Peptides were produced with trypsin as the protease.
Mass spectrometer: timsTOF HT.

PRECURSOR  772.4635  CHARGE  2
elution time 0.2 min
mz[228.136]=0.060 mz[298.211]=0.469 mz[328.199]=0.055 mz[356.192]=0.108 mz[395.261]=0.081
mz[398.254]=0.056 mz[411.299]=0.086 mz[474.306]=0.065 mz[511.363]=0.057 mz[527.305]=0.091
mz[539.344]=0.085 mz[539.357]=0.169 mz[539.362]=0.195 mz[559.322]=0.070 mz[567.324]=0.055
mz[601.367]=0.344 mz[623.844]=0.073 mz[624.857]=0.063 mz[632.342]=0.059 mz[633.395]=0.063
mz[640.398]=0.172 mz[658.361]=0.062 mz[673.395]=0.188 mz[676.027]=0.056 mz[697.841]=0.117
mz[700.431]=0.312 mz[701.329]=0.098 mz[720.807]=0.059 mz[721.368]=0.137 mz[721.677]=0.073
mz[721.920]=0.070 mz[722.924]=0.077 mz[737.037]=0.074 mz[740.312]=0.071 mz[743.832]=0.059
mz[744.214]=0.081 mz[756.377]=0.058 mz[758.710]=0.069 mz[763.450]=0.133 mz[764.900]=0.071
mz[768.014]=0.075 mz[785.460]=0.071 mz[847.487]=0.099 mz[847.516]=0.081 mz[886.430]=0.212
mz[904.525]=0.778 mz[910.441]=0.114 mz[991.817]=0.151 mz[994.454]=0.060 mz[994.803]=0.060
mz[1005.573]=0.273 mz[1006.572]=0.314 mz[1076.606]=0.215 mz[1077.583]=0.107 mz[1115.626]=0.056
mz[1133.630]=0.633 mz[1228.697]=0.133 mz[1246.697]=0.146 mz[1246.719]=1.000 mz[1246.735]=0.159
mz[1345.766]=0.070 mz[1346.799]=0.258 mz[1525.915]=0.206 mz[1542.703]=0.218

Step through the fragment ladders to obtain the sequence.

For the precursor at m/z 772.4635 in charge state 2+, the neutral mass is 1542.912 Da.

y series, reading in from the C-terminus, initial value water plus a proton (19.018):
y? 601.367: +582.349 = a gap of unknown composition
y? 700.431: +99.064 = V
y? 847.516: +147.085 = F
y? 904.525: +57.009 = G
y? 1005.573: +101.048 = T
y? 1076.606: +71.033 = A
y? 1133.630: +57.024 = G
y? 1246.719: +113.089 = L/I
From the end of the y ladder to the whole peptide (MH+): 297.20 = a gap of unknown composition

The b ladder begins at 1.007 (a proton) and is read from the N-terminus:
b? 298.211: +297.204 = a gap of unknown composition
b? 411.299: +113.088 = L/I
b? 539.357: +128.058 = possibly Q, or A + G
b? 640.398: +101.041 = T

The steps fix [297.204]LGATGFV[582.349], where a mass stands for residues that they leave open. L = Leu or Ile.

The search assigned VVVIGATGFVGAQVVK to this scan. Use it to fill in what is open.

VVV accounts for the 297.204 gap (calc. 297.205).
GAQVVK accounts for the 582.349 gap (calc. 582.349).
Peptide mass: 1542.913 Da (calculated).

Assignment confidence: 0.99
Peak identities:
int. QV	228.14
b3	298.21
int. VGAQ	356.19
b4	411.30
a6	511.36
b6	539.36
y12++	567.32
y6	601.37
b7	640.40
y14++	673.40
y7	700.43
y15++	722.92
p-H2O++	763.45
y8	847.52
y9	904.53
y10	1005.57
y10 isotope	1006.57
y11	1076.61
y12-H2O	1115.63
y12	1133.63
y13-H2O	1228.70
y13	1246.72
y14	1345.77